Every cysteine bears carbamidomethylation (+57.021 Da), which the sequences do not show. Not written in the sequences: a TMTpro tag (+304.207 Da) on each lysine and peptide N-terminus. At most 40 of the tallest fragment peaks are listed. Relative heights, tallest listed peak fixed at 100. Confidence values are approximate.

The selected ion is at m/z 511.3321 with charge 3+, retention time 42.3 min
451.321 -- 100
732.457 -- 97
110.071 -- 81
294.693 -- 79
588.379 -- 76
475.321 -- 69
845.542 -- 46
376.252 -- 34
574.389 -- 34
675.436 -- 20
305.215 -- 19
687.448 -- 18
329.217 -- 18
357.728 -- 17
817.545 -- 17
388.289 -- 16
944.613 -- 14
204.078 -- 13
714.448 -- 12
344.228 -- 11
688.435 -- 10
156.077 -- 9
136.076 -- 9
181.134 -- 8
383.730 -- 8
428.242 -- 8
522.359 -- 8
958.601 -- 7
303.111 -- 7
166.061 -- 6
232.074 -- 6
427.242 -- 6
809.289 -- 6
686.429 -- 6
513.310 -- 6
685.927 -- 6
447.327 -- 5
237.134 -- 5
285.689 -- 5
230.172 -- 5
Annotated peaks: 451.321 y1 +K | 588.379 y2 +H | 294.693 y2++ | 687.448 y3 +V | 344.228 y3++ | 958.601 y6 +TGL | 376.252 b1 +A | 475.321 b2 +V | 574.389 b3 +V | 675.436 b4 +T | 732.457 b5 +G | 845.542 b6 +L | 944.613 b7 +V | 714.448 b5-H2O | 447.327 a2 | 817.545 a6 | 237.134 int(VH) | 110.071 imm(H) | 305.215 intact tag
Putative peptide: AVVTGLVHK, probability 99%
Monoisotopic mass: 1530.9743 Da
Precursor error: +0.1 ppm
Matched intensity: 80%
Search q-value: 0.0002
Protein: Malonate--CoA ligase ACSF3, mitochondrial (ACSF3, Q4G176)
Protein positions: 221-229
Taxon: Homo sapiens
Precursor neutral mass: 1530.974 Da
Residues whose order the peaks leave open: none

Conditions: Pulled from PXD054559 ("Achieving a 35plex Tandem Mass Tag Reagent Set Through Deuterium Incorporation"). Taxonomy: Homo sapiens. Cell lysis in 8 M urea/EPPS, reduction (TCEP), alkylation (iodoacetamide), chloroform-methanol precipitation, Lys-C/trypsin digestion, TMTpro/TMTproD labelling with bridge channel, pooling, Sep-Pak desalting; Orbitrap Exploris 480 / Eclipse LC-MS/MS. Sample details: material: cells. The proteins had been digested by trypsin. The peptide ions were fragmented by HCD.